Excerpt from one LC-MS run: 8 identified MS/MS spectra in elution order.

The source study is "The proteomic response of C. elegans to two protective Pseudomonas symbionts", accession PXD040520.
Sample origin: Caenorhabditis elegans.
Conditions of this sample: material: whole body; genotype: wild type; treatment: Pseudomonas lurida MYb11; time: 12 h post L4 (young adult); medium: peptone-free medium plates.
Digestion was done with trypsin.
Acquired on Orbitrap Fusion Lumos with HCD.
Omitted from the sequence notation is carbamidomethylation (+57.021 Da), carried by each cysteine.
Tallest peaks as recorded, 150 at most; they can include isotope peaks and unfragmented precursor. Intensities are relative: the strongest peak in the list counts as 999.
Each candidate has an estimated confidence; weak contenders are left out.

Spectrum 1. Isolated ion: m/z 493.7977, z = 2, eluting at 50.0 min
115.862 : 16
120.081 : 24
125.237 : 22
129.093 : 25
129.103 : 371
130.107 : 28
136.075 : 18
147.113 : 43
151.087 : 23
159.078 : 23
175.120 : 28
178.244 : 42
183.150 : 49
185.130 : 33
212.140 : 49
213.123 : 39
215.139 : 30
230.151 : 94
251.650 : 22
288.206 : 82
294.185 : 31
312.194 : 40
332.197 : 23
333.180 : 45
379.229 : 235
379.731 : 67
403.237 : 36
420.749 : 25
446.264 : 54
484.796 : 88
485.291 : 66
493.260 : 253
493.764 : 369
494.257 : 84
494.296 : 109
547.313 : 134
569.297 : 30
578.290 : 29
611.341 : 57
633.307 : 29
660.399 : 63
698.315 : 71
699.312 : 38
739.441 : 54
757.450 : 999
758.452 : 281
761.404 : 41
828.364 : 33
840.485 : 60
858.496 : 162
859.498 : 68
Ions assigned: y1+ +K at 147.113, y3+ +GE at 333.180, y4+ +L at 446.264, y5+ +T at 547.313, y6+ +L at 660.399, y7+ +P at 757.450, y7++ at 379.229, y8+ +T at 858.496, b2+ +KT at 230.151, b8+ at 840.485, b8++ at 420.749, y1-H2O+ at 129.103, y7-H2O+ at 739.441, b2-H2O+ at 212.140, b2-NH3+ at 213.123, parent-H2O++ at 484.796, parent-NH3++ at 485.291, internal-LT at 215.139, internal-TPL-H2O at 294.185, internal-TPL at 312.194, internal-PLTLGE at 611.341, y1-H2O+ 13C at 130.107, y7++ 13C at 379.731, y7+ 13C at 758.452, y8+ 13C at 859.498
Possible sequences:
1. KTPLTLGEK 0.99

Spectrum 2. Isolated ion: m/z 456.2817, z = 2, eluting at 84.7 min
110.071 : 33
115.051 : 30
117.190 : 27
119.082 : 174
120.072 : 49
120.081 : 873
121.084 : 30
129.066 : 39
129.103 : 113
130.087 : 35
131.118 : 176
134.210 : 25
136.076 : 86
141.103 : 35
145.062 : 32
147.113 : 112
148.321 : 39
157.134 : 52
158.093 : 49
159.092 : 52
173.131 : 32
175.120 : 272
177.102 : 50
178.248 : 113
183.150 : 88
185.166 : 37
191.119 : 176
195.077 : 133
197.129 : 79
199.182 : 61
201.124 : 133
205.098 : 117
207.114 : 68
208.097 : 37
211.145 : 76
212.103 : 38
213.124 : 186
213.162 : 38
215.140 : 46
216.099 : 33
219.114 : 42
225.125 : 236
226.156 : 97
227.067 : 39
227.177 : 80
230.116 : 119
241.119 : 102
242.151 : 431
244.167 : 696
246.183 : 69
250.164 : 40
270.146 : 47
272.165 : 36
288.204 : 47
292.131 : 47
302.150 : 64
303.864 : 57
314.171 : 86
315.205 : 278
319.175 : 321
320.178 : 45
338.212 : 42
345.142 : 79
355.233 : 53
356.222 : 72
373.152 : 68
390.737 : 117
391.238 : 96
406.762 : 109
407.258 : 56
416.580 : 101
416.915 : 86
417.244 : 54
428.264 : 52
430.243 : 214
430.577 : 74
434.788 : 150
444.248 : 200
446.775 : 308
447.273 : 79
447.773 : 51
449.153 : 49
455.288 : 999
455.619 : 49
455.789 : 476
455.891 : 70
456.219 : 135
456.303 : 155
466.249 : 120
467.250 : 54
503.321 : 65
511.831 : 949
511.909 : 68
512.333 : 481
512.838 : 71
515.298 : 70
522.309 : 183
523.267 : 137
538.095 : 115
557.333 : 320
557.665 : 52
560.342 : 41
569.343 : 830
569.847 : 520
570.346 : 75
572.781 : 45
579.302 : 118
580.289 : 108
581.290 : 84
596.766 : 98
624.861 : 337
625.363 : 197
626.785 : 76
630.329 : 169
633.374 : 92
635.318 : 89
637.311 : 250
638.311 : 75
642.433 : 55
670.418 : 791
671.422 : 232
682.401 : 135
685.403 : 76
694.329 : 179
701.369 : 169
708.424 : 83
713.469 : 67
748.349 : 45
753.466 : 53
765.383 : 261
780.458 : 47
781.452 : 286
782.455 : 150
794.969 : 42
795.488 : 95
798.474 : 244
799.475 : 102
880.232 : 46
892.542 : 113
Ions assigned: y1+ +K at 147.113, y2+ +P at 244.167, y3+ +A at 315.205, y4+ +E at 444.248, y5+ +L at 557.333, y6+ +I at 670.418, y7+ +Q at 798.474, b2+ +IQ at 242.151, b3+ +I at 355.233, y1-H2O+ at 129.103, y1-NH3+ at 130.087, y2-H2O+ at 226.156, y7-H2O+ at 780.458, y7-NH3+ at 781.452, y7-H2O++ at 390.737, b2-NH3+ at 225.125, b3-NH3+ at 338.212, internal-LEA at 314.171, internal-ILE at 356.222, y7-H2O++ 13C at 391.238, y6+ 13C at 671.422, y7-NH3+ 13C at 782.455, y7+ 13C at 799.475
Possible sequences:
1. IQILEAPK 0.99

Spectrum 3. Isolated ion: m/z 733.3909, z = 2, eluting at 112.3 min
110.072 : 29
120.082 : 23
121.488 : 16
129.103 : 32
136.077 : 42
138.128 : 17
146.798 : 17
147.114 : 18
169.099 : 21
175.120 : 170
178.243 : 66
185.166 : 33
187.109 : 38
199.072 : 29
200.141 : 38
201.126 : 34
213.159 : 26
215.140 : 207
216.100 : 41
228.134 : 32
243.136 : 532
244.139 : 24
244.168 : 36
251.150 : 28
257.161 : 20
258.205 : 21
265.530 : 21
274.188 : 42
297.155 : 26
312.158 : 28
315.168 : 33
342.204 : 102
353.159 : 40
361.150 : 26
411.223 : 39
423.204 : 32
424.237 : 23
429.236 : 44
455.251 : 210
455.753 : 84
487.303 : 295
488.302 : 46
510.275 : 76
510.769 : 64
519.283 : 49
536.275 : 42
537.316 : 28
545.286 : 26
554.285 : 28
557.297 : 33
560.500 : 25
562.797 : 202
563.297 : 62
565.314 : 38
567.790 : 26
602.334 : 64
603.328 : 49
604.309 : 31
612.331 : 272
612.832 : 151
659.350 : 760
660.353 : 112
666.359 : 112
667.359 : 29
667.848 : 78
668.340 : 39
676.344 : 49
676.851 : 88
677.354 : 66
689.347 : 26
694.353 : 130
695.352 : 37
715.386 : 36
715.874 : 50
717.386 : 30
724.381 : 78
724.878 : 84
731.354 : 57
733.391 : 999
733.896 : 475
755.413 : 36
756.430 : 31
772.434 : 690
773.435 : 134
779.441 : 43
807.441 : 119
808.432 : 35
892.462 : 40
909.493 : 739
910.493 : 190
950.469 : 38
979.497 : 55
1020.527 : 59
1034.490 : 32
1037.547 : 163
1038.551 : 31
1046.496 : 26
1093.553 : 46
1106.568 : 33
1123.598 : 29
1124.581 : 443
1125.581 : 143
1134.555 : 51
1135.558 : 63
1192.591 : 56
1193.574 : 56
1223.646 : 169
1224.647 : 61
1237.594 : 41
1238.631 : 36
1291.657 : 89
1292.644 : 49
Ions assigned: y1+ +R at 175.120, y5+ at 668.340, y7+ +QI at 909.493, y7++ at 455.251, y8+ +Q at 1037.547, y8++ at 519.283, b2+ +VT at 201.126, b4+ +LD at 429.236, b5+ +Q at 557.297, b11+ at 1291.657, y7-NH3+ at 892.462, y8-NH3+ at 1020.527, y8-H2O++ at 510.275, y8-NH3++ at 510.769, y9-H2O+ at 1134.555, y9-NH3+ at 1135.558, y9-H2O++ at 567.790, b4-H2O+ at 411.223, parent-H2O++ at 724.381, parent-NH3++ at 724.878, parent++ at 733.391, immonium H at 110.072, y7++ 13C at 455.753, parent++ 13C at 733.896, y7+ 13C at 910.493, y8+ 13C at 1038.551
Possible sequences:
1. VTLDQQINEIHR 0.90

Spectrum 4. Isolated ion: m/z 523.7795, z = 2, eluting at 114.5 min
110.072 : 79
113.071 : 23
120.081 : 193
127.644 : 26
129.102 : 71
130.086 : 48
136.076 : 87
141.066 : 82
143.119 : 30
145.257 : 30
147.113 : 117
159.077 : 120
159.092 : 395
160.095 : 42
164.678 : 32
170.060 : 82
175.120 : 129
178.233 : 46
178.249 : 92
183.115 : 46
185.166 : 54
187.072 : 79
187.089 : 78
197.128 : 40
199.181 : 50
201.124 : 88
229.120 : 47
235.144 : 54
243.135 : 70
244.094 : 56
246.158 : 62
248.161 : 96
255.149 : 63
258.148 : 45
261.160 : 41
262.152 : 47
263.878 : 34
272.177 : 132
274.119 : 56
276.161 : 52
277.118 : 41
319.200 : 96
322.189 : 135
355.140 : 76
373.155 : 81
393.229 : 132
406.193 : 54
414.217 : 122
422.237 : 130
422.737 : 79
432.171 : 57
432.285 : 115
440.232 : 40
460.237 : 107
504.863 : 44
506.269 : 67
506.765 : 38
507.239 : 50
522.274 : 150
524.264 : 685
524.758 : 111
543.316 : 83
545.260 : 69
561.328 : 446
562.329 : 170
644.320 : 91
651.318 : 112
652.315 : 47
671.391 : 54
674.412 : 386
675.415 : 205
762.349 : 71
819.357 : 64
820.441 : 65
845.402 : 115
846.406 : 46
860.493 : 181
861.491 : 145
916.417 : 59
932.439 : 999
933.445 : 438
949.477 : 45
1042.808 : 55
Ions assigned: y1+ +K at 147.113, y2+ +T at 248.161, y3+ +A at 319.200, y4+ +L at 432.285, y5+ +E at 561.328, y6+ +I at 674.412, y7+ +W at 860.493, b2+ +AD at 187.072, b3+ +W at 373.155, y1-H2O+ at 129.102, y1-NH3+ at 130.086, y5-H2O+ at 543.316, y7-NH3++ at 422.237, b3-H2O+ at 355.140, a2+ at 159.077, immonium W at 159.092, immonium W 13C at 160.095, y7-NH3++ 13C at 422.737, y5+ 13C at 562.329, y6+ 13C at 675.415, y7+ 13C at 861.491
Possible sequences:
1. ADWIELATK 0.99
Another precursor seems to contribute: IYHMVFEEEFAR, charge 3, m/z 524.25; its peaks: y1+ at 175.120, y2+ at 246.158, y3+ at 393.229, b3+ at 414.217, y4+ at 522.274, b4+ at 545.260, y5+ at 651.318

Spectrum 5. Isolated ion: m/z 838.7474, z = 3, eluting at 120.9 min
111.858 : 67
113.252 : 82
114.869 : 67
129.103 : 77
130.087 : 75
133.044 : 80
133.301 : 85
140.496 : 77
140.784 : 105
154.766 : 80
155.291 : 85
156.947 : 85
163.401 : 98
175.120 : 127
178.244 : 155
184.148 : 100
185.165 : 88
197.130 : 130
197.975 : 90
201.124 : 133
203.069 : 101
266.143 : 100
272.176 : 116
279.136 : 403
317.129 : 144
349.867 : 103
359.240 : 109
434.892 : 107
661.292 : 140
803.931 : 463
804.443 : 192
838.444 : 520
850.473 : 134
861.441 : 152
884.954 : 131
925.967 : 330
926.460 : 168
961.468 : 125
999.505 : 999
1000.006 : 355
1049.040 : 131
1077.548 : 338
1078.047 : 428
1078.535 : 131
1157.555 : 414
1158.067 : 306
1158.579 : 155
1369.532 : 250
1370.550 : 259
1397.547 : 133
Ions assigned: y1+ +R at 175.120, y3+ +AI at 359.240, y15++ at 803.931, y16++ +D at 861.441, y17++ +E at 925.967, y18++ +F at 999.505, y19++ +V at 1049.040, y20++ +G at 1077.548, y21++ +C at 1157.555, b2+ +VT at 201.124, internal-CGV at 317.129, immonium C(cam) at 133.044, y18++ 13C at 1000.006, y20++ 13C at 1078.047
Possible sequences:
1. VTCGVFEDGRPSGSYTLTIDAIR 0.90

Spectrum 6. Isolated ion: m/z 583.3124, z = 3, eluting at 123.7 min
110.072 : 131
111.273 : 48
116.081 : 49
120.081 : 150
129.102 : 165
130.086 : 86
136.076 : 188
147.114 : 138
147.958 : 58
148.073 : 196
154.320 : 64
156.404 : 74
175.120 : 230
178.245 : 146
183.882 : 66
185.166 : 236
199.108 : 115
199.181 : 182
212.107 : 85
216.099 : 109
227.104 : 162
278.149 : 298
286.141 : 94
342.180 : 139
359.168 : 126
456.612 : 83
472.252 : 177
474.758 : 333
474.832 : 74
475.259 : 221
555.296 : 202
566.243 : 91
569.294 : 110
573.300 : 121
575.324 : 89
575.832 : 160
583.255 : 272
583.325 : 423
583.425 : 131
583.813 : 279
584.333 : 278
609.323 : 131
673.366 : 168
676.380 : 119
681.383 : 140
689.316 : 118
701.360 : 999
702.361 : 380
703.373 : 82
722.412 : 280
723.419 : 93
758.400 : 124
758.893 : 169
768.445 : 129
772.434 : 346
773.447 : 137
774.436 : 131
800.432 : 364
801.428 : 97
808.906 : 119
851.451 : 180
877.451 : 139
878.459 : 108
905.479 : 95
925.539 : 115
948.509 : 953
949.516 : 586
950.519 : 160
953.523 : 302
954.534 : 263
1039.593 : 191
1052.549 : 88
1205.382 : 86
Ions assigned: y1+ +K at 147.114, y5+ at 609.323, y6+ +L at 722.412, y7+ +E at 851.451, y8+ +P at 948.509, y8++ at 474.758, b3+ +RSD at 359.168, b4+ +L at 472.252, b5+ +T at 573.300, b6+ +Q at 701.360, b7+ +V at 800.432, y1-H2O+ at 129.102, y1-NH3+ at 130.086, b5-H2O+ at 555.296, b5-H2O++ at 278.149, b6-H2O++ at 342.180, a6+ at 673.366, a7+ at 772.434, internal-PE-CO at 199.108, internal-PE at 227.104, internal-PELADY at 689.316, immonium Y at 136.076, y8++ 13C at 475.259, b6+ 13C at 702.361, y6+ 13C at 723.419, y8+ 13C at 949.516, y8+ 13C2 at 950.519
Possible sequences:
1. RSDLTQVPELADYLK 0.99

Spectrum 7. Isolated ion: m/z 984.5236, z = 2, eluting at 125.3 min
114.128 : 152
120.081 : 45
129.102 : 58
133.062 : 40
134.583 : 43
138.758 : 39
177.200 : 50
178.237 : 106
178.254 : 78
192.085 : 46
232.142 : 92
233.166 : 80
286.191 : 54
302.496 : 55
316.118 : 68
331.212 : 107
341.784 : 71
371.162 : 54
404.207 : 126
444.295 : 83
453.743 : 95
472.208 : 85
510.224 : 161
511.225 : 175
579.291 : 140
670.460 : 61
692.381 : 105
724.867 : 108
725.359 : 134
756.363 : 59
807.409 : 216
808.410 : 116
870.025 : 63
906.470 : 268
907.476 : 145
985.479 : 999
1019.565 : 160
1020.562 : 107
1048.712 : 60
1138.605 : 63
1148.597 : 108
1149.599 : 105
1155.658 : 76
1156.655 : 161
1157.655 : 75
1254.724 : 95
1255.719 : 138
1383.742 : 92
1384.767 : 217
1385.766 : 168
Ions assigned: y2+ +GR at 232.142, y3+ +V at 331.212, y4+ +I at 444.295, y6+ +II at 670.460, y10+ at 1155.658, y11+ +V at 1254.724, y12+ +E at 1383.742, y12++ at 692.381, y16++ at 906.470, b5+ at 472.208, y10-NH3+ at 1138.605, a2+ at 129.102, internal-DEA at 316.118, y11+ 13C at 1255.719
Possible sequences:
1. GVDEAIEVQQNDIIIVGR 0.99

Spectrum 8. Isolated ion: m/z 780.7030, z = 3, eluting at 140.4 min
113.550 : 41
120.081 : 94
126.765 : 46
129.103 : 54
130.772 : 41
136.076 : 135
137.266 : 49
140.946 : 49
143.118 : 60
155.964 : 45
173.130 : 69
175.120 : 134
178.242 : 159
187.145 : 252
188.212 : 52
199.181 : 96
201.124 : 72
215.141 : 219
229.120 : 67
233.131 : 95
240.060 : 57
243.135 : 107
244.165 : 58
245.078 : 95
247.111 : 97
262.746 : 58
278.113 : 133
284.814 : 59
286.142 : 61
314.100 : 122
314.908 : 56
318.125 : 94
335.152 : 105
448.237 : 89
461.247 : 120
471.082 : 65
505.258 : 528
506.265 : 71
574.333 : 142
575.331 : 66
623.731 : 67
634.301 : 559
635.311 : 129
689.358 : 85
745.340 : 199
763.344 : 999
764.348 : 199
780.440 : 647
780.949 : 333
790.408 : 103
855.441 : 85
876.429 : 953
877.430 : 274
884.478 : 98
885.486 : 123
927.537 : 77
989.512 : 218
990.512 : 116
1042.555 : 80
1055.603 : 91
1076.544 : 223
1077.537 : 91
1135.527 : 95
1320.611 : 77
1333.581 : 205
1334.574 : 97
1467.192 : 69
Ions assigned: y1+ +R at 175.120, y2+ +C at 335.152, y3+ +L at 448.237, y4+ +G at 505.258, y5+ +E at 634.301, y6+ +E at 763.344, y7+ +I at 876.429, y8+ +L at 989.512, y9+ +S at 1076.544, y11+ +DE at 1320.611, b2+ +TI at 215.141, b4+ +VM[+15.9949] at 461.247, b5+ +I at 574.333, b6+ +D at 689.358, b7+ +T at 790.408, b10+ +TED at 1135.527, y2-NH3+ at 318.125, y6-H2O+ at 745.340, b12-H2O+ at 1333.581, a2+ at 187.145, internal-SL-CO at 173.130, internal-SL at 201.124, internal-ID at 229.120, internal-IE at 243.135, internal-ED at 245.078, internal-VM[+15.9949] at 247.111, y4+ 13C at 506.265, b5+ 13C at 575.331, y6+ 13C at 764.348, y7+ 13C at 877.430, y8+ 13C at 990.512, b12-H2O+ 13C at 1334.574
Possible sequences:
1. TIVM[+15.9949]IDTTEDESLIEEGLCR 0.99